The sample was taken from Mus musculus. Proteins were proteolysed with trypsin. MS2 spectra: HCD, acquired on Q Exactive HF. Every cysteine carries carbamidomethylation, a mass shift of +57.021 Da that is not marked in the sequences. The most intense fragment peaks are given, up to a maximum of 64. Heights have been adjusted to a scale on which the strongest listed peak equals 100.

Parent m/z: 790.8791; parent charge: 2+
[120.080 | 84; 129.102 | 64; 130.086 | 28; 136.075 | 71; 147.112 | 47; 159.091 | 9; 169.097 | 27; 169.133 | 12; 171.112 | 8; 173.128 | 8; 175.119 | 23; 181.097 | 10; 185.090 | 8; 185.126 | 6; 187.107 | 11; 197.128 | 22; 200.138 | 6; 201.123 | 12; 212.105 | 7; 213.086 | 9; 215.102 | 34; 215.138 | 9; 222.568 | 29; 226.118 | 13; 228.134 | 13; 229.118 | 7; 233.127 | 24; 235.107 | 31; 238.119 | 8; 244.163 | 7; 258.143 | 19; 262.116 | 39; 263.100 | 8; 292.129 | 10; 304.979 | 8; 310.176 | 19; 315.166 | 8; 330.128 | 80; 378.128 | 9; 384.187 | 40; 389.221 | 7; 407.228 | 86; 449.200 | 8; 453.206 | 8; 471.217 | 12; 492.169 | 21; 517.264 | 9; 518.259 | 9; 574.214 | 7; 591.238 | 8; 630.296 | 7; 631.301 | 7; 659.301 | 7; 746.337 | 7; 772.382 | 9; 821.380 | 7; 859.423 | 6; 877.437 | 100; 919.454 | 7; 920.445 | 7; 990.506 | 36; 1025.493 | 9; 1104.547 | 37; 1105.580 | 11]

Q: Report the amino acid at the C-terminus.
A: Lysine [K].

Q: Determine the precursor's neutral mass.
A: The value is 1579.744 Da, the product of (m/z − 1.00728) and 2.

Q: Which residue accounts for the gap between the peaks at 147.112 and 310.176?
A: Observed difference: 163.064. Matching residue: tyrosine (Y). Residue mass: 163.063.

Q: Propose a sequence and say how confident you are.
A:
#1 VN(+0.98)DFNLSPGTQPYK	98%

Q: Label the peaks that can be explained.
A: immonium F = 120.08, y1-H2O+ = 129.10, y1-NH3+ = 130.09, immonium Y = 136.08, y1+ = 147.11, internal LS-CO = 173.13, internal SP = 185.09, a2+ = 187.11, internal NL-CO = 200.14, internal LS = 201.12, b2+ = 215.10, internal QP = 226.12, internal NL = 228.13, internal DF-CO = 235.11, internal FN = 262.12, internal DF = 263.10, y2+ = 310.18, internal NLS = 315.17, b3+ = 330.13, internal N(+0.98)DF = 378.13, internal PGTQ = 384.19, y3+ = 407.23, internal N(+0.98)DFN = 492.17, y4-NH3+ = 518.26, b5-NH3+ = 574.21, b5+ = 591.24, y8-H2O+ = 859.42, y8+ = 877.44